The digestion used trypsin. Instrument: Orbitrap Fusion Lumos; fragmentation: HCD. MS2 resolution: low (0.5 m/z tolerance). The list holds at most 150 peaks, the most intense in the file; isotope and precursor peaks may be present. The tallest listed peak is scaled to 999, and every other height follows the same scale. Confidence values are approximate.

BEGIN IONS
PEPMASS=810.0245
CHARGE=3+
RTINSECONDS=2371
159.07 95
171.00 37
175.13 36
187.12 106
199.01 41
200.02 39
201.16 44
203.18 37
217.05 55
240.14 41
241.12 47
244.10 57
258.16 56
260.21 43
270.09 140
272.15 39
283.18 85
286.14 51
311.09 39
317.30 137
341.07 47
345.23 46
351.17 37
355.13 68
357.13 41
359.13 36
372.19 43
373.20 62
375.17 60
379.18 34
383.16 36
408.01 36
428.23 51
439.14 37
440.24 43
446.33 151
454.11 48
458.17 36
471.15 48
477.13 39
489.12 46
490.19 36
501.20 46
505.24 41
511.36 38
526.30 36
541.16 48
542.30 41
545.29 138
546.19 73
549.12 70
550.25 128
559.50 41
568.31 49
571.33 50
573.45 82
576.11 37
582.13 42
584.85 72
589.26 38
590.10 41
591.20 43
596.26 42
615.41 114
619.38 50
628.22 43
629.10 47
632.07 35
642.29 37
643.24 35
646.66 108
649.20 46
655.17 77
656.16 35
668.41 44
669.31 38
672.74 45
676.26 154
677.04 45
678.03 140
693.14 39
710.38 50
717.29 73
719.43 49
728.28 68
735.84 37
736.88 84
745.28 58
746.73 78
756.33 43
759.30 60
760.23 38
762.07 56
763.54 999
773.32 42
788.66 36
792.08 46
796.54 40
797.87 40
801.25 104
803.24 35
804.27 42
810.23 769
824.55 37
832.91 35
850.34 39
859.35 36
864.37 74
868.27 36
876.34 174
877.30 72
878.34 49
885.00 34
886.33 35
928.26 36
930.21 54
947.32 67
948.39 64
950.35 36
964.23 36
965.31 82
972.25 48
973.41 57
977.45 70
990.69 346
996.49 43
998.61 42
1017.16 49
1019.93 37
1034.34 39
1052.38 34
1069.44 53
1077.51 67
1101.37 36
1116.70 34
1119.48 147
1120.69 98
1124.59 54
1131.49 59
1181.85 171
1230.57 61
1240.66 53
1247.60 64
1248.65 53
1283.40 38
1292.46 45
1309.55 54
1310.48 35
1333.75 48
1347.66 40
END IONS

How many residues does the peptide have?
Length: 22 residues.

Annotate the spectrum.
* 317.30 = y3 +GLK
* 159.07 = y3++
* 446.33 = y4 +E
* 545.29 = y5 +V
* 676.26 = y6 +M
* 763.54 = y7 +S
* 876.34 = y8 +I
* 990.69 = y9 +N
* 1119.48 = y10 +E
* 1247.60 = y11 +Q
* 175.13 = b2 +SS
* 375.17 = b4 +LS
* 850.34 = b8
* 965.31 = b9 +D
* 1052.38 = b10 +S
* 1309.55 = b12 +EQ
* 615.41 = y11-H2O++
* 270.09 = b3-H2O
* 877.30 = y8 isotope
* 1248.65 = y11 isotope
* 1310.48 = b12 isotope

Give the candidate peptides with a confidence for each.
1) SSLSNC[Carbamidomethyl]NSDSEQENISMVEGLK | firm, 99%

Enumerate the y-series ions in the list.
y3, y4, y5, y6, y7, y8, y9, y10 and y11.

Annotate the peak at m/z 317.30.
The ion y3 accounts for m/z 317.30: the last 3 residues (GLK), charge 1+.